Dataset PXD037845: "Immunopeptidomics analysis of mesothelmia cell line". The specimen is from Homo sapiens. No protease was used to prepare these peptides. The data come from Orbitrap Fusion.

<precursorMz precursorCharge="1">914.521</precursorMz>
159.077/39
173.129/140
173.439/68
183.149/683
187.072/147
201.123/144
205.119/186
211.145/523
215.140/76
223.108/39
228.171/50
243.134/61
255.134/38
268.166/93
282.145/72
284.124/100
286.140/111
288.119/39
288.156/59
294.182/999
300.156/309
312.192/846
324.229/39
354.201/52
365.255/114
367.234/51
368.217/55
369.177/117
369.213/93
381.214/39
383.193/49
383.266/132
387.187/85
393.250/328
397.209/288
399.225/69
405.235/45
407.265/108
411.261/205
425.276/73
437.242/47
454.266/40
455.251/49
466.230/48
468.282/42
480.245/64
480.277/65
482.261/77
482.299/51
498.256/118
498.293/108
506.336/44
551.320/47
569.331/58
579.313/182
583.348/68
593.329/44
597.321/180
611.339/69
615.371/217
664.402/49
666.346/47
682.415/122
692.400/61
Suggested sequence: GELPITVSV [0.99]
Mods: none; Chemical formula: C41H71N9O14; Monoisotopic mass: 913.5120 Da; Precursor neutral mass: 913.514 Da; Order not shown by the fragments: G1-E2, S8-V9
Assigned peaks:
b3+ 300.156
b4+ 397.209
y6+ 615.371
y2+ 205.119
b2+ 187.072
a4+ 369.213
b6+ 611.339
a6+ 583.348
b7-H2O+ 692.400
y4+ 405.235
b6-H2O+ 593.329
a2+ 159.077